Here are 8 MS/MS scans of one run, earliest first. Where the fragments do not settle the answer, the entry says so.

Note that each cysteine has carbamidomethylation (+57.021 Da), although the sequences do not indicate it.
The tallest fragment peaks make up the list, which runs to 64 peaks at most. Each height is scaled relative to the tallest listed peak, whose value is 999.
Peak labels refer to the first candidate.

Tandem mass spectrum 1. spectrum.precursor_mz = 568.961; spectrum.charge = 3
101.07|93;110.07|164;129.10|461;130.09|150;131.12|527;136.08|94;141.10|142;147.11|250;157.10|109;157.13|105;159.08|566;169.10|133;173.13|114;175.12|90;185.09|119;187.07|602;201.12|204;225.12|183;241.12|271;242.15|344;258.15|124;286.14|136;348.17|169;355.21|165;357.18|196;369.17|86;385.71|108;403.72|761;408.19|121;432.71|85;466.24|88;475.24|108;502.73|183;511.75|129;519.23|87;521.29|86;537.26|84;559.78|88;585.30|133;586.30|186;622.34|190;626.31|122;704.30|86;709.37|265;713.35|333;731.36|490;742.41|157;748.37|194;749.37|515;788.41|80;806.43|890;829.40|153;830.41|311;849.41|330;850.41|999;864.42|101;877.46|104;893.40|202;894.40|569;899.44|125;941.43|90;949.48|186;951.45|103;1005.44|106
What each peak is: {"147.11": "y1", "521.29": "y5", "622.34": "y6", "709.37": "y7", "806.43": "y8", "403.72": "y8^2", "877.46": "y9", "258.15": "b2", "731.36": "b7", "899.44": "b9", "129.10": "y1-H2O", "130.09": "y1-NH3", "788.41": "y8-H2O", "241.12": "b2-NH3", "626.31": "b6-H2O", "713.35": "b7-H2O", "357.18": "b7-H2O^2"}
Suggested sequence: KEVDATSPAPSTSSTVK - 0.99
Elemental formula: C71H121N19O29 | Calculated mass: 1703.8578 Da | Protein match: Gamma-interferon-inducible protein 16 (IFI16, Q16666) | Species: Homo sapiens
Another precursor seems to contribute: DAVTYTEHAK (2+, m/z 567.77): b2 187.07, b3 286.14, y3 355.21, y5 585.30, y6 748.37, y7 849.41

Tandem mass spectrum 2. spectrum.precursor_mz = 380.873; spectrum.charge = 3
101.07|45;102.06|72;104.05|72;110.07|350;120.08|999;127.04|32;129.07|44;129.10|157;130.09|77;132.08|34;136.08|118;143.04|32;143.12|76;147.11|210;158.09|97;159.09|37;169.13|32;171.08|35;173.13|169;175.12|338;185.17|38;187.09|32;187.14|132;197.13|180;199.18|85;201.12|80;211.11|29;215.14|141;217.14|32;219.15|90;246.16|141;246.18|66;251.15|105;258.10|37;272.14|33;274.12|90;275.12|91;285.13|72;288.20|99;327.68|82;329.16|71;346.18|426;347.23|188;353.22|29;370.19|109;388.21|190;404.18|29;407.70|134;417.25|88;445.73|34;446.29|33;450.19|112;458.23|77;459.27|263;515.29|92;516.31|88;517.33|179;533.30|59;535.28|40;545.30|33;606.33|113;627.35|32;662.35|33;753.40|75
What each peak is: {"175.12": "y1", "346.18": "y3", "459.27": "y4", "606.33": "y5", "753.40": "y6", "445.73": "y7^2", "251.15": "b2", "388.21": "b3", "535.28": "b4", "158.09": "y1-NH3", "272.14": "y2-NH3", "329.16": "y3-NH3", "370.19": "b3-H2O", "275.12": "internal HH", "285.13": "internal HF", "110.07": "imm H", "120.08": "imm F"}
Suggested sequence: LHHFFIGNR - 0.99
Elemental formula: C54H77N17O11 | Calculated mass: 1139.5988 Da | Protein match: Inositol 1,4,5-trisphosphate receptor-interacting protein (ITPRIP, Q8IWB1) | Species: Homo sapiens

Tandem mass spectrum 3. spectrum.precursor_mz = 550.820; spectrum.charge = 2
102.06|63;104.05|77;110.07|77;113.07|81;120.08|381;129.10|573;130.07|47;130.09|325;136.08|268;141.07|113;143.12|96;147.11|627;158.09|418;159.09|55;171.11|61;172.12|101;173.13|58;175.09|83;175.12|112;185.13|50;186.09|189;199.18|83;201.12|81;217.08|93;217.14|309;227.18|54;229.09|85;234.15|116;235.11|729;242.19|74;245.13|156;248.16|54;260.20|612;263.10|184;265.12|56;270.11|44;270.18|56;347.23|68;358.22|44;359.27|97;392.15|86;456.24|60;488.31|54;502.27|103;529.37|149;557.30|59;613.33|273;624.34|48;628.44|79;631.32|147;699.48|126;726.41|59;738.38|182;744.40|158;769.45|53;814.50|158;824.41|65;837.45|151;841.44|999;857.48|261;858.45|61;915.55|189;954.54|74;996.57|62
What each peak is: {"147.11": "y1", "260.20": "y2", "359.27": "y3", "529.37": "y5", "628.44": "y6", "699.48": "y7", "814.50": "y8", "915.55": "y9", "186.09": "b2", "841.44": "b9", "129.10": "y1-H2O", "130.09": "y1-NH3", "242.19": "y2-H2O", "270.11": "b3-NH3", "824.41": "b9-NH3", "158.09": "a2", "270.18": "internal VGI"}
Suggested sequence: NATDAVGIVLK - 0.99
Elemental formula: C48H85N13O16 | Calculated mass: 1099.6237 Da | Protein match: Small ribosomal subunit protein mS29 (DAP3, P51398) | Species: Homo sapiens

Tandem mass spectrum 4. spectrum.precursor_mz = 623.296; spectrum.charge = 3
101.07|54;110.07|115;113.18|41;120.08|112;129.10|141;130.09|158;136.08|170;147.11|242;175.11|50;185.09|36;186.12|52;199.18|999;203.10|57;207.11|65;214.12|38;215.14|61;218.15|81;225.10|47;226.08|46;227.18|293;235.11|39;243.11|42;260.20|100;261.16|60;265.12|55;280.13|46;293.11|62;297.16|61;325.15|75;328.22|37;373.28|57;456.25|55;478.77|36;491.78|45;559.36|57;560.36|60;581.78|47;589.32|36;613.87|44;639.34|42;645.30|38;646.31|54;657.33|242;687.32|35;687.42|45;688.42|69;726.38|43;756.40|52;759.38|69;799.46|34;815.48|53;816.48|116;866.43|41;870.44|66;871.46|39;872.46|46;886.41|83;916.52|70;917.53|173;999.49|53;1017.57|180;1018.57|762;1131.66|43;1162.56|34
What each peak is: {"147.11": "y1", "218.15": "y2", "589.32": "y5", "726.38": "y6", "886.41": "y7", "999.49": "y8", "1162.56": "y9", "581.78": "y9^2", "646.31": "y10^2", "243.11": "b2", "129.10": "y1-H2O", "130.09": "y1-NH3", "225.10": "b2-H2O", "226.08": "b2-NH3", "325.15": "b3-NH3", "687.32": "b6-H2O", "101.07": "a1", "110.07": "imm H", "136.08": "imm Y"}
Suggested sequence: QNVAYEYLCHLEEAK as its M+1 isotope - 0.90
Elemental formula: C82H123N21O27S | Calculated mass: 1865.8618 Da
Another precursor seems to contribute: LITTQQWLIK (2+, m/z 622.37): b2 227.18, y2 260.20, b3 328.22, y3 373.28, y4 559.36, y5 687.42, y6 815.48, y7 916.52, y8 1017.57

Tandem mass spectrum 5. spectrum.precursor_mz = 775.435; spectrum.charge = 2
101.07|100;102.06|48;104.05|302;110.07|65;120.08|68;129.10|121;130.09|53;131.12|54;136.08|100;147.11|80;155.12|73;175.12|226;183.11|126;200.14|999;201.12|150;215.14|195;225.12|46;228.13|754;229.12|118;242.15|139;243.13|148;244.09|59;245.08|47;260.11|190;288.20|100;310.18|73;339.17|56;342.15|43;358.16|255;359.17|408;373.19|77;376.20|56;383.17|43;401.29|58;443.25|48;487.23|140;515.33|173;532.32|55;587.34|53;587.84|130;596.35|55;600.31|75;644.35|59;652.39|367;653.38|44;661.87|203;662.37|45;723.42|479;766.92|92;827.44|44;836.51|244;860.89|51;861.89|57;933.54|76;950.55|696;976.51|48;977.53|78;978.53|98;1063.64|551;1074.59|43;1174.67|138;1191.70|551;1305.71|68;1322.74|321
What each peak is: {"175.12": "y1", "288.20": "y2", "401.29": "y3", "515.33": "y4", "652.39": "y5", "723.42": "y6", "836.51": "y7", "950.55": "y8", "1063.64": "y9", "532.32": "y9^2", "1191.70": "y10", "596.35": "y10^2", "1322.74": "y11", "661.87": "y11^2", "228.13": "b2", "359.17": "b3", "487.23": "b4", "600.31": "b5", "827.44": "b7", "1174.67": "y10-NH3", "587.84": "y10-NH3^2", "1305.71": "y11-NH3", "342.15": "b3-NH3", "200.14": "a2", "766.92": "p-NH3^2", "242.15": "internal QL", "260.11": "internal MQ", "373.19": "internal LMQ", "101.07": "imm Q", "104.05": "imm M", "110.07": "imm H"}
Suggested sequence: NLMQLNLAHNILR - 0.99
Elemental formula: C67H116N22O18S | Calculated mass: 1548.8559 Da | Protein match: Prolargin (PRELP, P51888) | Species: Homo sapiens

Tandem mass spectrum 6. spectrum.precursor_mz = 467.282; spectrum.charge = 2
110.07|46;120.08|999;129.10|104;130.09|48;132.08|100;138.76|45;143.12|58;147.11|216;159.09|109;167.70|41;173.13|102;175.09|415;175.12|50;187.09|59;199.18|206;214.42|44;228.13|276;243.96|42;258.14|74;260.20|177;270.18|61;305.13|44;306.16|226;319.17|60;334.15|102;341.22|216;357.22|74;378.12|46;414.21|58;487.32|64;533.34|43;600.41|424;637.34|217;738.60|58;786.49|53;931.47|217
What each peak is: {"147.11": "y1", "260.20": "y2", "487.32": "y4", "600.41": "y5", "786.49": "y6", "334.15": "b2", "129.10": "y1-H2O", "130.09": "y1-NH3", "306.16": "a2", "228.13": "internal IN", "341.22": "internal INI", "414.21": "internal WIN", "120.08": "imm F", "159.09": "imm W"}
Suggested sequence: FWINIIK - 0.99
Elemental formula: C48H72N10O9 | Calculated mass: 932.5484 Da | Protein match: Plexin-B1 (PLXNB1, O43157) | Species: Homo sapiens

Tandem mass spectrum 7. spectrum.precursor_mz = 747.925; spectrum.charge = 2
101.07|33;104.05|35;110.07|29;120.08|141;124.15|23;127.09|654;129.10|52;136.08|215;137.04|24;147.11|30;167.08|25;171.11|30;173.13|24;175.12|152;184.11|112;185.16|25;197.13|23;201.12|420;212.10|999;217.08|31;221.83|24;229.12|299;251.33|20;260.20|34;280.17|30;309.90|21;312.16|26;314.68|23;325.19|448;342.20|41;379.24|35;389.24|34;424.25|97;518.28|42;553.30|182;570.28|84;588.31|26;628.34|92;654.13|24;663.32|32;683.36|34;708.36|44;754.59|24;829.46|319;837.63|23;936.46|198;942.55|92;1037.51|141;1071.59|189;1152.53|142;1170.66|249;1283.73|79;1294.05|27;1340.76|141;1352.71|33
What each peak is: {"147.11": "y1", "260.20": "y2", "389.24": "y3", "1170.66": "y11", "1340.76": "y13", "325.19": "b4", "129.10": "y1-H2O", "942.55": "y8-NH3", "127.09": "a2", "212.10": "internal GPG", "120.08": "imm F"}
Suggested sequence: GPLGPGGRGPIFELK - 0.70; else GPGLPGGRGPIFELK - 0.20
The order of two neighbouring residues is in doubt.

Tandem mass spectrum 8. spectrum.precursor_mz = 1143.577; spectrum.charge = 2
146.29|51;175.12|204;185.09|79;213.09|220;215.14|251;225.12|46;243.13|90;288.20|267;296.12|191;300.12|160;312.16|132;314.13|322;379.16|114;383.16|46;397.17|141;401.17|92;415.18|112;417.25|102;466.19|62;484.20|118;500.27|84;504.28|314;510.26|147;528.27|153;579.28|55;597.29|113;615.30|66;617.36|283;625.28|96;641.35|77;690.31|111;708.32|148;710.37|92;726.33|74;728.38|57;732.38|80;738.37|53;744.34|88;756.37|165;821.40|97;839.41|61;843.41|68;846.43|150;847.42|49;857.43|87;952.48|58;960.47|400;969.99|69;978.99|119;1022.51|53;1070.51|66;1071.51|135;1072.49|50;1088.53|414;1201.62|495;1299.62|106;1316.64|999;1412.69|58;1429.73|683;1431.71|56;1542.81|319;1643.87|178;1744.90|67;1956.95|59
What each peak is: {"175.12": "y1", "288.20": "y2", "417.25": "y3", "504.28": "y4", "617.36": "y5", "732.38": "y6", "846.43": "y7", "960.47": "y8", "1088.53": "y9", "1201.62": "y10", "1316.64": "y11", "1429.73": "y12", "1542.81": "y13", "1643.87": "y14", "1744.90": "y15", "978.99": "y17^2", "1022.51": "y18^2", "243.13": "b2", "744.34": "b7", "857.43": "b8", "1070.51": "y9-H2O", "1071.51": "y9-NH3", "1299.62": "y11-NH3", "1412.69": "y12-NH3", "969.99": "y17-H2O^2", "225.12": "b2-H2O", "312.16": "b3-H2O", "625.28": "b6-H2O", "726.33": "b7-H2O", "839.41": "b8-H2O", "215.14": "a2", "185.09": "internal SP", "213.09": "internal PD", "296.12": "internal PDT-H2O", "300.12": "internal SPD", "314.13": "internal PDT", "401.17": "internal SPDT", "415.18": "internal PDTT", "528.27": "internal PDTTL", "641.35": "internal PDTTLL"}
Suggested sequence: EISPDTTLLDLQNNDISELR - 0.99
Elemental formula: C96H160N26O38 | Calculated mass: 2285.1387 Da | Protein match: Biglycan (BGN, P21810) | Species: Homo sapiens

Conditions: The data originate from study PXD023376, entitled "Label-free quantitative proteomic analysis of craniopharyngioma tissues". This sample is of Homo sapiens origin. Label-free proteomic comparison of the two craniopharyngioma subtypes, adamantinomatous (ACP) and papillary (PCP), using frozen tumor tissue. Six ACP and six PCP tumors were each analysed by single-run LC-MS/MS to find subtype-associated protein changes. The digest was prepared with trypsin. Fragment spectra were generated by HCD and measured on Q Exactive Plus.